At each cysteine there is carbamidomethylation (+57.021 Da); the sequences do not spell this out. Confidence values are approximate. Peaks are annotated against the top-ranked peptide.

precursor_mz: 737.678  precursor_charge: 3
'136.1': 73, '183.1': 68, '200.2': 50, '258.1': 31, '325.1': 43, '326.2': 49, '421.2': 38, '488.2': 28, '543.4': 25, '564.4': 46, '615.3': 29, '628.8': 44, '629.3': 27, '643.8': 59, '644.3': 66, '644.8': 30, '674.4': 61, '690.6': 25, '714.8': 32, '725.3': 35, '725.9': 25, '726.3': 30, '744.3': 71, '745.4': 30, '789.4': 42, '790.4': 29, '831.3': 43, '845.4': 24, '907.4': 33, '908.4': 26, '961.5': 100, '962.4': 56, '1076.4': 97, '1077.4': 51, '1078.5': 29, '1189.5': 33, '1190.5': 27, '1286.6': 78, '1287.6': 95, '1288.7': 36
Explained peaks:
136.1,imm Y
200.2,a2
325.1,b3-NH3
488.2,b4-NH3
543.4,y4-H2O
615.3,b5-H2O
644.3,y11²⁺
674.4,y5
725.3,y12²⁺
789.4,y6
845.4,y14-NH3²⁺ or y14-H2O²⁺
907.4,b7-H2O
961.5,y8
962.4,y8 iso1
1076.4,y9
1077.4,y9 iso1
1189.5,y10
1190.5,y10 iso1
1286.6,y11
Proposed sequence: QVNYQEYPIDGDDIEREK [90%]
Modified residues: none | Theoretical neutral mass: 2210.0128 Da | Matched intensity: 52% | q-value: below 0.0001 | Order not fixed by the main ion series: Q1-E6, G11-D12, I14-K18

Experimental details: In terms of species, the sample is from Trichodesmium erythraeum IMS101. The sample: strain: IMS101. Proteins were subjected to digestion with trypsin. The mass spectrometer used for acquisition was Orbitrap Fusion. Fragment masses are of low resolution, good to about 0.5 m/z.